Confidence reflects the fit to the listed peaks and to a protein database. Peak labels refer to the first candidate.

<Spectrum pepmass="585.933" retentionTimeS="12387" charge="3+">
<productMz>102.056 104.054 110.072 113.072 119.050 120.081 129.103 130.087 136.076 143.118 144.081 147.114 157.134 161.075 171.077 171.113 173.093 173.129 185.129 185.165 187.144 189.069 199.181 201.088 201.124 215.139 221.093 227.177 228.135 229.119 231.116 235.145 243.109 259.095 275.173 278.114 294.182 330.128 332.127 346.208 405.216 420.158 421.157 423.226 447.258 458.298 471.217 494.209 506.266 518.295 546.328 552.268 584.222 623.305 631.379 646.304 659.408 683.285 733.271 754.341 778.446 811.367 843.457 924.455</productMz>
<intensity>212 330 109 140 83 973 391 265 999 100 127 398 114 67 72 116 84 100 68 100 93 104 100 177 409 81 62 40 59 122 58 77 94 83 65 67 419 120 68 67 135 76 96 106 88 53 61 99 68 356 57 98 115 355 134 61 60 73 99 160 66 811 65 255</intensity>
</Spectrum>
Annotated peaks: 147.114 y1+ | 294.182 y2+ | 423.226 y3+ | 552.268 y4+ | 623.305 y5+ | 754.341 y6+ | 811.367 y7+ | 924.455 y8+ | 221.093 b2+ | 733.271 b6+ | 129.103 y1-H2O+ | 130.087 y1-NH3+ | 405.216 y3-H2O+ | 421.157 b4-H2O+ | 143.118 int(LG-CO) | 161.075 int(GM-CO) | 171.113 int(LG) | 173.093 int(AE-CO) | 189.069 int(GM) | 201.088 int(AE) | 259.095 int(EE) | 330.128 int(AEE) | 332.127 int(MAE) | 102.056 immonium E | 104.054 immonium M | 120.081 immonium F | 136.076 immonium Y
Best candidate: YGMSMYVLGMAEEFK
Assignment confidence: 99%
Formula: C79H118N16O23S3
Backbone bonds with an ion: 10 of 14
Protein's organism: Homo sapiens
Measured neutral mass: 1754.777 Da

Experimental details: Species of origin: Homo sapiens. Conditions of this sample: method: Q Exactive, LC-MS/MS. The digesting enzyme was trypsin. Fragmentation was done with HCD.